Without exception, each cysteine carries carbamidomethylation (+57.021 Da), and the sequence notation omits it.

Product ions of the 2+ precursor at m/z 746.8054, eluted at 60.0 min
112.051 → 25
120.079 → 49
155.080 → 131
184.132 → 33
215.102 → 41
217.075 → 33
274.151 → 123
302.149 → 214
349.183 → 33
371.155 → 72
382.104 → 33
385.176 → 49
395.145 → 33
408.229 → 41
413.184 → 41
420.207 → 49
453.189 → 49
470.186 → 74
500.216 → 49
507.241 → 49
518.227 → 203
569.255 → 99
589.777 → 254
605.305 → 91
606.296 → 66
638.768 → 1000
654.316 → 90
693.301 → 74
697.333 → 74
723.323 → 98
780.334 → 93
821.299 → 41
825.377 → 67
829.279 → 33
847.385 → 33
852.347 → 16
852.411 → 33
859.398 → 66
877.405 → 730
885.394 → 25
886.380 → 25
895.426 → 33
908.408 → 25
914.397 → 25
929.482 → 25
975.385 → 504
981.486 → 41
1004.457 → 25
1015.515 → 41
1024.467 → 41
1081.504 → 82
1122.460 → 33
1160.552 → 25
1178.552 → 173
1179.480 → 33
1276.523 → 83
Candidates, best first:
1. SEPGFPGS(ph)FSASDK - 0.98
Modified residues: phosphorylation on S8 | Formula: C62H90N15O26P | Calculated mass: 1491.5919 Da | Error: +2.9 ppm | Intensity explained: 71% | Cleavages seen: 8 of 13 | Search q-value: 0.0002 | Protein: (thale cress) hypothetical protein (At4g37300, A0A7G2F438) | Protein positions: 43-56 | Precursor neutral mass: 1491.596 Da | Order not shown by the fragments: S1-E2, P6-G7, A11-K14
Marked peaks:
m/z 420.207: y4
m/z 507.241: y5
m/z 654.316: y6
m/z 821.299: y7
m/z 975.385: y9
m/z 1122.460: y10
m/z 1179.480: y11
m/z 1276.523: y12
m/z 638.768: y12^2
m/z 371.155: b4
m/z 518.227: b5
m/z 723.323: y7-H3PO4
m/z 877.405: y9-H3PO4
m/z 1024.467: y10-H3PO4
m/z 1081.504: y11-H3PO4
m/z 1178.552: y12-H3PO4
m/z 589.777: y12-H3PO4^2
m/z 500.216: b5-H2O
m/z 155.080: internal-PG
m/z 302.149: internal-PGF
m/z 120.079: F immonium

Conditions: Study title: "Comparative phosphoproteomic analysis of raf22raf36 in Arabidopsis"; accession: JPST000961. Sample: Arabidopsis thaliana. Phosphopeptide-enriched protein digests from Arabidopsis plants analysed by LC-MS/MS on a TripleTOF 5600. Peptides were produced with trypsin as the protease. Instrument | TripleTOF 5600.